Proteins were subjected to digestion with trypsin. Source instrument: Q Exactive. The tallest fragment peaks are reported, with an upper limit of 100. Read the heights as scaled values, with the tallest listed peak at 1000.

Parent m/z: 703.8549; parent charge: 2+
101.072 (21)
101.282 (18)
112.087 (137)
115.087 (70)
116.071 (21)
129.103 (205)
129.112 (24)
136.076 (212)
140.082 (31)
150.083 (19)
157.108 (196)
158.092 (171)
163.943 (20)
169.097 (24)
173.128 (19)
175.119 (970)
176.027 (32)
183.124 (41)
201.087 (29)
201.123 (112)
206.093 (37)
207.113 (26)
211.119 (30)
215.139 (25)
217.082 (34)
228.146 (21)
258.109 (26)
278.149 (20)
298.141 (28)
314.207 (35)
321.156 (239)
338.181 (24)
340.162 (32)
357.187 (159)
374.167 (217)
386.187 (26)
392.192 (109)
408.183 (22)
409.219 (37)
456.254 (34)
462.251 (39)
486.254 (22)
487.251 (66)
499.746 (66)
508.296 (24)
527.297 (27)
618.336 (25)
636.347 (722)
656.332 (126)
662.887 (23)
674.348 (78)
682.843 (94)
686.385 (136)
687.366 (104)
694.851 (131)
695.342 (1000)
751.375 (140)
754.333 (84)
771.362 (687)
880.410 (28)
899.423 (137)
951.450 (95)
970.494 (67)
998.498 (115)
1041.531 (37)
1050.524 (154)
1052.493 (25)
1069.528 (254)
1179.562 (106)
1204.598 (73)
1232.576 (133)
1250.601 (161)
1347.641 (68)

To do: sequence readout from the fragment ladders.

The precursor sits at m/z 703.8549 with charge 2+, so the neutral mass is 1405.695 Da.

y series from the C-terminal end, starting value H2O + H+ (19.018):
y1 175.119: +156.101 = R
y2 338.181: +163.062 = Y
y3 409.219: +71.038 = A
y4 508.296: +99.077 = V
y5 636.347: +128.051 = Q
y6 751.375: +115.028 = D
y7 880.410: +129.035 = E
y8 951.450: +71.040 = A
y9 1050.524: +99.074 = V
y10 1179.562: +129.038 = E
y11 1250.601: +71.039 = A
The last y ion falls 156.10 short of MH+, which corresponds to R

The b series goes from the N-terminus, and its starting value is a proton (1.007):
b2 228.146: +227.139 = maybe A + R, or L/I + N, or Q + V; order not shown
b3 357.187: +129.041 = E
b4 456.254: +99.067 = V
b5 527.297: +71.043 = A
b6 656.332: +129.035 = E
b7 771.362: +115.030 = D
b8 899.423: +128.061 = Q
b9 998.498: +99.075 = V
b10 1069.528: +71.030 = A
b11 1232.576: +163.048 = Y
Subtract the last b ion from the whole peptide (MH+, less water): 156.12 = R

Calculated mass 1405.695 Da; matched peptide RAEVAEDQVAYR.

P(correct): 0.99
Fragment assignments:
101.072: imm. Q
112.087: imm. R-NH3
129.112: a1
136.076: imm. Y
157.108: y1-H2O
158.092: y1-NH3
175.119: y1
201.087: int AE
211.119: b2-NH3
228.146: b2
321.156: y2-NH3
338.181: y2
340.162: b3-NH3
357.187: b3
386.187: b7 2+
392.192: y3-NH3
409.219: y3
456.254: b4
499.746: b9 2+
508.296: y4
527.297: b5
636.347: y5
656.332: b6
694.851: parent-H2O 2+
695.342: parent-NH3 2+
751.375: y6
754.333: b7-NH3
771.362: b7
880.410: y7
899.423: b8
951.450: y8
970.494: a9
998.498: b9
1041.531: a10
1050.524: y9
1052.493: b10-NH3
1069.528: b10
1179.562: y10
1204.598: a11
1232.576: b11
1250.601: y11